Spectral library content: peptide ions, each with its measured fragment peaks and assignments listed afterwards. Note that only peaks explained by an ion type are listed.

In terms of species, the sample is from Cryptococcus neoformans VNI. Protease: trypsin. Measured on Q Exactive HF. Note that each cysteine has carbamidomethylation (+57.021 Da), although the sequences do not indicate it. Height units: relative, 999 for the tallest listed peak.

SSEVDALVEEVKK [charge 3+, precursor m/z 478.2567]
60.045/855 = a1; 72.081/961 = imm(V); 84.045/155 = imm(E-H2O)
84.081/135 = imm(K-NH3); 86.097/999 = imm(L/I); 102.055/523 = imm(E)
129.102/290 = y1-H2O; 147.076/933 = a2; 147.113/255 = y1
157.061/166 = b2-H2O; 175.071/653 = b2; 189.087/127 = int SE-CO
201.123/396 = int EV-CO; 211.108/105 = int EV-H2O; 217.082/270 = int SE
229.118/152 = int EV; 275.208/124 = y2; 286.103/203 = b3-H2O
503.319/112 = y4; 515.792/163 = y9 2+; 565.327/295 = y10 2+
620.843/168 = y11-H2O 2+; 629.847/193 = y11 2+; 632.361/333 = y5
673.363/101 = y12 2+; 731.429/229 = y6
How sure: secure, 99%

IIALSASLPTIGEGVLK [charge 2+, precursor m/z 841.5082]
70.066/161 = imm(P); 72.081/348 = imm(V); 86.097/999 = imm(L/I)
129.102/86 = y1-H2O; 147.113/96 = y1; 173.128/122 = int LS-CO
185.128/77 = int IA; 199.180/359 = a2; 201.123/161 = int LS
227.175/292 = b2; 260.197/96 = y2; 286.139/483 = int EGV
298.212/636 = b3; 385.244/75 = int IALS; 480.318/118 = b5-H2O
569.366/79 = b6; 602.351/87 = y6; 638.386/122 = b7-H2O
656.402/84 = b7; 913.530/144 = y9
How sure: probable, 95%

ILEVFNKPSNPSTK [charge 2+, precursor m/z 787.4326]
70.066/80 = imm(P); 84.081/94 = imm(K-NH3); 86.097/352 = imm(L/I)
129.102/242 = y1-H2O; 130.086/80 = y1-NH3; 147.113/256 = y1
199.180/587 = a2; 227.175/811 = b2; 229.118/69 = int EV
230.149/69 = y2-H2O; 243.145/81 = int NK; 248.160/262 = y2
335.193/50 = y3; 342.202/125 = int LEV; 356.217/999 = b3
390.212/145 = int FNK; 427.291/143 = a4; 432.244/632 = y4
455.285/446 = b4; 489.272/102 = int LEVF; 546.289/71 = y5
560.293/84 = y10 2+; 574.360/73 = a5; 602.354/135 = b5
609.827/228 = y11 2+; 674.348/200 = y12 2+; 716.397/63 = b6
730.371/565 = y7; 730.887/144 = y13 2+; 778.921/103 = precursor-NH3 2+
858.466/61 = y8; 972.508/55 = y9
How sure: secure, 99%